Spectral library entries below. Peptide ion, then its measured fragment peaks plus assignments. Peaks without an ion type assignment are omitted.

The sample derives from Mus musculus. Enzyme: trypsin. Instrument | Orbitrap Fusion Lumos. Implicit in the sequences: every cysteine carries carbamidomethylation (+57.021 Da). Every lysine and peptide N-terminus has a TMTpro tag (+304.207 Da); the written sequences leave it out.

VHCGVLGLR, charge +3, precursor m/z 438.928
110.072 | 1000 (imm H); 112.088 | 50 (imm R-NH3); 158.092 | 117 (y1-NH3)
175.120 | 346 (y1); 218.060 | 67 (CG internal); 271.177 | 113 (b2++)
305.216 | 171 (tag ion); 317.132 | 70 (CGV internal); 328.200 | 83 (y3-NH3)
345.226 | 93 (y3); 351.193 | 40 (b3++); 376.290 | 185 (a1)
379.704 | 46 (b4++); 404.285 | 513 (b1); 458.311 | 145 (y4)
513.350 | 57 (a2); 541.343 | 151 (b2); 557.383 | 43 (y5)
614.399 | 216 (y6); 774.433 | 238 (y7); 911.491 | 73 (y8)
How sure: 99%

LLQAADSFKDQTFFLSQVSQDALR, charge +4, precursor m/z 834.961
101.071 | 191 (imm Q); 120.081 | 1000 (imm F); 175.120 | 417 (y1)
216.098 | 160 (SQ internal); 305.215 | 453 (tag ion); 359.240 | 262 (y3)
418.299 | 383 (b1); 531.384 | 298 (b2); 602.328 | 162 (y5)
659.440 | 442 (b3); 689.359 | 660 (y6); 730.479 | 382 (b4)
788.429 | 360 (y7); 791.982 | 309 (b9++); 801.508 | 146 (b5)
849.489 | 288 (b10++); 913.514 | 153 (b11++); 955.034 | 186 (b12-H2O++)
986.541 | 128 (b7-NH3); 1003.522 | 570 (y9); 1116.616 | 185 (y10)
1263.671 | 142 (y11)
How sure: 99%

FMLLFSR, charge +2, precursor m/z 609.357
104.053 | 56 (imm M); 112.087 | 183 (imm R-NH3); 120.081 | 899 (imm F)
157.110 | 63 (y1-H2O); 158.093 | 259 (y1-NH3); 175.119 | 912 (y1)
245.127 | 461 (y2-NH3); 262.152 | 219 (y2); 305.216 | 191 (tag ion)
358.218 | 140 (MLL internal); 392.195 | 364 (y3-NH3); 409.222 | 190 (y3)
424.289 | 112 (a1); 452.284 | 428 (b1); 505.280 | 116 (y4-NH3)
522.306 | 188 (y4); 583.325 | 895 (b2); 600.347 | 44 (precursor-H2O++)
635.390 | 188 (y5); 696.410 | 1000 (b3); 766.435 | 169 (y6)
781.499 | 48 (a4); 809.494 | 416 (b4)
How sure: 99%

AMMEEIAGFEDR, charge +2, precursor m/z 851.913
102.056 | 175 (imm E); 112.088 | 108 (imm R-NH3); 120.081 | 548 (imm F)
158.093 | 108 (y1-NH3); 175.120 | 1000 (y1); 273.121 | 67 (y2-NH3)
290.147 | 278 (y2); 305.215 | 297 (tag ion); 348.258 | 133 (a1)
376.253 | 356 (b1); 390.137 | 56 (MEE internal); 507.297 | 130 (b2)
623.281 | 149 (y5); 638.334 | 147 (b3); 694.324 | 129 (y6)
767.384 | 175 (b4); 807.392 | 189 (y7); 896.422 | 289 (b5)
936.450 | 117 (y8); 1009.507 | 84 (b6); 1065.492 | 75 (y9)
How sure: 99%

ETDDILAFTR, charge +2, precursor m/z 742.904
102.055 | 49 (imm E); 112.088 | 82 (imm R-NH3); 120.081 | 255 (imm F)
158.093 | 78 (y1-NH3); 175.120 | 491 (y1); 227.178 | 34 (IL internal)
249.125 | 55 (FT internal); 259.142 | 144 (y2-NH3); 276.169 | 112 (y2)
305.216 | 109 (tag ion); 332.111 | 90 (TDD internal); 406.208 | 87 (y3-NH3)
406.268 | 76 (a1); 423.237 | 96 (y3); 434.260 | 121 (b1)
445.193 | 35 (TDDI internal); 494.274 | 130 (y4); 607.355 | 84 (y5)
650.330 | 95 (b3); 720.441 | 1000 (y6); 765.359 | 645 (b4)
835.472 | 649 (y7); 850.453 | 46 (a5); 878.446 | 414 (b5)
950.504 | 50 (y8); 991.537 | 123 (b6); 1051.548 | 172 (y9)
1062.579 | 57 (b7)
How sure: 99%